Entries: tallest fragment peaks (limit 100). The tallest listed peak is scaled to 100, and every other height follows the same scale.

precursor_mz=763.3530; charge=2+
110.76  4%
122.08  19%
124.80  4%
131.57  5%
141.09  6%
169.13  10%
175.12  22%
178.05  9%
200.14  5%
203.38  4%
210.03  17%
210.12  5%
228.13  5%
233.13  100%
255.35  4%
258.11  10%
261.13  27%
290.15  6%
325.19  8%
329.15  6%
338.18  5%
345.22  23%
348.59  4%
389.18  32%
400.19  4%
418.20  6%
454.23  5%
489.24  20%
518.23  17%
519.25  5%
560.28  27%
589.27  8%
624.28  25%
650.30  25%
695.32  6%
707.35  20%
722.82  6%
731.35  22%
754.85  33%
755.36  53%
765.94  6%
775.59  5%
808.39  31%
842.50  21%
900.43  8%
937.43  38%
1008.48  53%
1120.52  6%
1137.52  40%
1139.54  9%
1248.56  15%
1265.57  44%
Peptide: M(ox)IQEAETFAAQDR
P(correct): 99%
Theoretical neutral mass: 1524.6879 Da; Backbone bonds with an ion: 11 of 12; From protein: Chaperone protein dnaK3 (dnaK3, P73098)
Ion assignments: 175.12 -> y1; 290.15 -> y2; 418.20 -> y3; 489.24 -> y4; 560.28 -> y5; 707.35 -> y6; 808.39 -> y7; 937.43 -> y8; 1008.48 -> y9; 1137.52 -> y10; 1265.57 -> y11; 261.13 -> b2; 389.18 -> b3; 518.23 -> b4; 589.27 -> b5; 400.19 -> y3-H2O; 1248.56 -> y11-NH3; 624.28 -> y11-H2O++; 325.19 -> b3-CH4SO; 454.23 -> b4-CH4SO; 755.36 -> b7-CH4SO; 233.13 -> a2; 731.35 -> p-CH4SO++; 258.11 -> internal-QE; 329.15 -> internal-QEA

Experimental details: Source organism: Synechocystis sp. PCC 6803 substr. GT-S. Recorded for this sample: treatment: BS3 chemical cross-linking. Proteins were digested with trypsin. Instrument for these spectra: Q Exactive HF.